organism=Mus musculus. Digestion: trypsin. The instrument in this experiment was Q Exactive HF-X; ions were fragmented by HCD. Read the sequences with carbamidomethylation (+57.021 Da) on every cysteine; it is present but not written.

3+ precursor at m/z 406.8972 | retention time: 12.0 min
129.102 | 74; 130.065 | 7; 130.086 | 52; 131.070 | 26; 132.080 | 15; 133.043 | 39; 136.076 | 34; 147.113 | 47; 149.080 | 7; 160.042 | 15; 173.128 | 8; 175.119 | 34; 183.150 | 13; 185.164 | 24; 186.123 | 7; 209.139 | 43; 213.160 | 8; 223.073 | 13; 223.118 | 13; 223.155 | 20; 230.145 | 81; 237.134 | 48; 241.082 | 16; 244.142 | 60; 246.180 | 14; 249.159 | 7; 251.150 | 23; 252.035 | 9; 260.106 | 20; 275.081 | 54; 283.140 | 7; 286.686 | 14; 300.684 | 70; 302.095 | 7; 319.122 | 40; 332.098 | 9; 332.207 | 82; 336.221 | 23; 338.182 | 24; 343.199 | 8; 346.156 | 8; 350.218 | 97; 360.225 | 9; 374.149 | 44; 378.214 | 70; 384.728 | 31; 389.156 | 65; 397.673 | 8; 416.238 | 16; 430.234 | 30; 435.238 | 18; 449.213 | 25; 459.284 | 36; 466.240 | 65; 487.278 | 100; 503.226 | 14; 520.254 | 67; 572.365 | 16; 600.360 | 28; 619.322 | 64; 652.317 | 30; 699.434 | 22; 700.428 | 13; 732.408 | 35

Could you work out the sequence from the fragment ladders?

Precursor m/z 406.8972, charge 3+, neutral mass 1217.670 Da.

y ladder, starting at 19.018 for water plus a proton, read from the C-terminus:
y1 147.113: +128.095 = K
y2 246.180: +99.067 = V
y3 360.225: +114.045 = N
y4 520.254: +160.029 = C(+57.02)
y5 619.322: +99.068 = V
y6 732.408: +113.086 = L/I
Step from the final y ion to the whole peptide (MH+): 486.27 = a gap of unknown composition

b series | from N-terminus | start H+ (1.007):
b2 237.134: +236.127 = a gap, perhaps H + V
b3 350.218: +113.084 = L/I
b4 487.278: +137.060 = H
b5 600.360: +113.082 = L/I
b6 699.434: +99.074 = V

So far the sequence reads <gap 236.127>LHLVCNVK, with masses in place of the unread parts. Read L as L or I.

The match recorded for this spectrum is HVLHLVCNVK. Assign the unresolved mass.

HV weighs 236.127, for the gap of 236.127.
Total: 1217.670 Da calculated, 1217.670 Da from the precursor.

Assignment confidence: 0.99
Fragment assignments:
487.278	b4
350.218	b3
332.207	b3-H2O
129.102	y1-H2O
300.684	b5++
520.254	y4
619.322	y5
244.142	b4++
275.081	int(CN)
130.086	y1-NH3
237.134	b2
147.113	y1
374.149	int(VCN)
209.139	a2
133.043	imm(C(cam))
459.284	a4
732.408	y6
430.234	b7++
600.360	b5
185.164	int(VL-CO)
251.150	int(LH)
699.434	b6
223.155	int(LH-CO)
260.106	int(VC)
435.238	y7++
572.365	a5
503.226	y4-NH3
246.180	y2
360.225	y3
213.160	int(VL)
343.199	y3-NH3